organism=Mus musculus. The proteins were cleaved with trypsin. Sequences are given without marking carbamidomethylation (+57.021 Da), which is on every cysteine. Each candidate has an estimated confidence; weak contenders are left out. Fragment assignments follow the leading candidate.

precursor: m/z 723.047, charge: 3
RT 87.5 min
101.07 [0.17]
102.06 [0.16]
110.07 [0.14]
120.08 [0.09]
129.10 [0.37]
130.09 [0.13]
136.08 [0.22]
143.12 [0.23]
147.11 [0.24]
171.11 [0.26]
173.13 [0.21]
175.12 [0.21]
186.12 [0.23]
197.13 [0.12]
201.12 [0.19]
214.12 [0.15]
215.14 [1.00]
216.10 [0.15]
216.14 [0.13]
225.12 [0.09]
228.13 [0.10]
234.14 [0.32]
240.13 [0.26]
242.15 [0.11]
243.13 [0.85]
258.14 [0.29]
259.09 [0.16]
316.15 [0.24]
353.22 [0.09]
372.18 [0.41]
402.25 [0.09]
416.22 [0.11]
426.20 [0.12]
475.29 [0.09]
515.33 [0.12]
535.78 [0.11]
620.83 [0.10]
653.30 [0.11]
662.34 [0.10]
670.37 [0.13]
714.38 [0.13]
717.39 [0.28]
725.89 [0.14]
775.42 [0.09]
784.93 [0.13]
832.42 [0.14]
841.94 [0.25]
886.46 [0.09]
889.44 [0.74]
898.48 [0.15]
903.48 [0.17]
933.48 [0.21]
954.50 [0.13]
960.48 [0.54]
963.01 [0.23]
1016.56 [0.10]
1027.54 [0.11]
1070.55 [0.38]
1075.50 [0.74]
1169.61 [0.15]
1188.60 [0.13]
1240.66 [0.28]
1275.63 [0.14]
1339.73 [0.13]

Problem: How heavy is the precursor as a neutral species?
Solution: First m/z − 1.00728, then × 3: 2166.119 Da.

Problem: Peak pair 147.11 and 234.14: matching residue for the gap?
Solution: A difference of 87.03 is observed; it matches serine (S), residue mass 87.03.

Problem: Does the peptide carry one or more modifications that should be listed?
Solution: Modified: yes (deamidation on Q14).

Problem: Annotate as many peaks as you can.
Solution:
147.11: y1+
234.14: y2+
475.29: y4+
933.48: y8+
1070.55: y9+
535.78: y9++
1169.61: y10+
1240.66: y11+
620.83: y11++
1339.73: y12+
670.37: y12++
784.93: y14++
841.94: y15++
898.48: y16++
963.01: y17++
1027.54: y18++
243.13: b2+
372.18: b3+
129.10: y1-H2O+
130.09: y1-NH3+
725.89: y13-NH3++
954.50: y17-NH3++
225.12: b2-H2O+
215.14: a2+
143.12: internal VA-CO
171.11: internal VA
173.13: internal IS-CO
201.12: internal IS
216.10: internal NT
228.13: internal LN
242.15: internal IQ
259.09: internal EE
101.07: immonium Q
102.06: immonium E
110.07: immonium H

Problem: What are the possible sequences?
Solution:
* IEELNTQVAVHSEQ[Deamidated]IQISK 95%

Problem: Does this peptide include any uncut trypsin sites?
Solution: Count: 0.

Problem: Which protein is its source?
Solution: Keratin, type I cytoskeletal 19 (Krt19, P19001), residues 278 to 296.

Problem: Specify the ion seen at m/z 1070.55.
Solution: The ion at m/z 1070.55 is y9+, corresponding to the last 9 residues (HSEQIQISK), charge 1+.